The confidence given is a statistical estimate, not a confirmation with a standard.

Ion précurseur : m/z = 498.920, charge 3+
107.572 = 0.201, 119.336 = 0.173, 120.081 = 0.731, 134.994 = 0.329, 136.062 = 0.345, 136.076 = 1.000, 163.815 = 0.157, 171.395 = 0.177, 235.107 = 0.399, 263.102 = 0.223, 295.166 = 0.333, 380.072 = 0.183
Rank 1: unidentified
Neutral mass: 1493.738 Da

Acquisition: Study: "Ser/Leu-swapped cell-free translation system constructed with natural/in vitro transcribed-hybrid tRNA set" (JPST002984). Peptides translated from model mRNAs (M2/M3 with CU(U/C) or UC(U/C) codons) in an E. coli reconstituted cell-free translation system were analysed by LC-MS to assess amino acid misincorporation under a Ser/Leu-swapped genetic code. Sample conditions: organism: none (cell-free translation system, Escherichia coli components); material: cell-free translation products (peptides). Cleaved with trypsin. Spectra from Q Exactive, fragmentation method HCD.